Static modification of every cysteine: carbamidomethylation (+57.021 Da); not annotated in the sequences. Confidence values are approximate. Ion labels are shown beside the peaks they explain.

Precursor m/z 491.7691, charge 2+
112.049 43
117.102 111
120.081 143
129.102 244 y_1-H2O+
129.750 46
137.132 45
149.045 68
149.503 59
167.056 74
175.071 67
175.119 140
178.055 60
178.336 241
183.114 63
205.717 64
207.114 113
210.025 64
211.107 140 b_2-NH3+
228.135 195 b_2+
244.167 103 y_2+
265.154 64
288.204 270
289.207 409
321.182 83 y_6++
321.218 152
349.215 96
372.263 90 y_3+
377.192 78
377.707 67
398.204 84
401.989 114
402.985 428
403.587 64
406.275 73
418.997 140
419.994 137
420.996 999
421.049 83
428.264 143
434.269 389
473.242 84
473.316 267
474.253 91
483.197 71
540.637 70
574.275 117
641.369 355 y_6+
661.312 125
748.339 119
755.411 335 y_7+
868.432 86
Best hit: VQNPGDKPK (good)
Modifications: none | Formula: C42H71N13O14 | Calculated monoisotopic mass: 981.5243 Da | Precursor error: -0.7 ppm | Residues whose order the peaks leave open: V1-Q2, P4-D6, P8-K9

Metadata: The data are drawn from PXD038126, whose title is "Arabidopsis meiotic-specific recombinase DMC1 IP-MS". The sample derives from Arabidopsis thaliana. The proteins were cleaved with trypsin. Fragmentation: HCD; instrument: Orbitrap Fusion Lumos.